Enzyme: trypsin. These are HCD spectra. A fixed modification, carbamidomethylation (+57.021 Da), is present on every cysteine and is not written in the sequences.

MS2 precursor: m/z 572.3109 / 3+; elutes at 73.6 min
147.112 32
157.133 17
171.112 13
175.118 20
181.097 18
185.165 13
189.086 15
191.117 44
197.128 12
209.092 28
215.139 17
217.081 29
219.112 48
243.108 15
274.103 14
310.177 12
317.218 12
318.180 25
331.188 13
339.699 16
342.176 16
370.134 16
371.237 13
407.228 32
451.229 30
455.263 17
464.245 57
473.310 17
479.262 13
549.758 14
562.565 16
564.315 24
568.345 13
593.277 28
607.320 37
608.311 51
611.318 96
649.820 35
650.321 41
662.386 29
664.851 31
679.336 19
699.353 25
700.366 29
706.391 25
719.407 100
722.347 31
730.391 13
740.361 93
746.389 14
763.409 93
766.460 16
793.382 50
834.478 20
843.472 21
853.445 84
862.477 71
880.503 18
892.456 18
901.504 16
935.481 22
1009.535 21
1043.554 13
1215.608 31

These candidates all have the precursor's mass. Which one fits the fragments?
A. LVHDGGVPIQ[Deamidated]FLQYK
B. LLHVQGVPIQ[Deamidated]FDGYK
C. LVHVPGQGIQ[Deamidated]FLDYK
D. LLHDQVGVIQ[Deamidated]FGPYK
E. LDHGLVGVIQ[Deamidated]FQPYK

D - LLHDQVGVIQ[Deamidated]FGPYK.

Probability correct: 99%
Fragment ions: 147.112 -> y1; 310.177 -> y2; 407.228 -> y3; 464.245 -> y4; 479.262 -> b4; 607.320 -> b5; 611.318 -> y5; 706.391 -> b6; 740.361 -> y6; 746.389 -> b7-NH3; 763.409 -> b7; 834.478 -> a8; 853.445 -> y7; 862.477 -> b8; 935.481 -> y8-NH3; 1009.535 -> y9